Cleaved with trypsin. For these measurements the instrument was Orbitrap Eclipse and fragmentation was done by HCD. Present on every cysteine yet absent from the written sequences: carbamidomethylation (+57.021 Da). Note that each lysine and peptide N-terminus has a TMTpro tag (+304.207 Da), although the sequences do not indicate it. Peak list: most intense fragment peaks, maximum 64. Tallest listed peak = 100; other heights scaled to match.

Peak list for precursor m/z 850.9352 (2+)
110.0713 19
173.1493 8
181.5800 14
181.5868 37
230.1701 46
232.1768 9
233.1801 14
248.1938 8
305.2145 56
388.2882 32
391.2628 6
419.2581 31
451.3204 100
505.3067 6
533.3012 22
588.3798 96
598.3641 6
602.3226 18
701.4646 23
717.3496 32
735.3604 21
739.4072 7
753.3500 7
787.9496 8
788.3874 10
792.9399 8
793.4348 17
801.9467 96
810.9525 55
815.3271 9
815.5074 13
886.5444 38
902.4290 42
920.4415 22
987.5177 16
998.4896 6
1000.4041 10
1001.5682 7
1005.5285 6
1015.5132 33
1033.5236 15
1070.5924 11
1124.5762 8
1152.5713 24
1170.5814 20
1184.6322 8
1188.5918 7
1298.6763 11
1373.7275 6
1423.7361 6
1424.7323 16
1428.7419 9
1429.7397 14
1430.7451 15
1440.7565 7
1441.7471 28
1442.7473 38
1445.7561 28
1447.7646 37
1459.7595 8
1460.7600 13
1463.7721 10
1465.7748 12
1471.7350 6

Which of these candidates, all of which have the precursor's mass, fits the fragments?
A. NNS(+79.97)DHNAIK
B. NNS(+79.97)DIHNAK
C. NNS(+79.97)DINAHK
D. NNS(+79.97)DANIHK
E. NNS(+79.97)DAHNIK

Answer: D
Looking at matched b and y ions, we get 6 for A, 6 for B, 7 for C, 10 for D and 7 for E.

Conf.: very high, 99%
Peak assignments: 451.3204 y1 | 588.3798 y2 | 701.4646 y3 | 815.5074 y4 | 886.5444 y5 | 1001.5682 y6 | 419.2581 b1 | 533.3012 b2 | 815.3271 b4 | 1000.4041 b6 | 1070.5924 y7-98 | 1184.6322 y8-98 | 602.3226 b3-98 | 717.3496 b4-98 | 788.3874 b5-98 | 902.4290 b6-98 | 1015.5132 b7-98 | 1152.5713 b8-98 | 391.2628 a1 | 505.3067 a2 | 801.9467 prec-98^2+ | 110.0713 H immonium | 305.2145 cleaved tag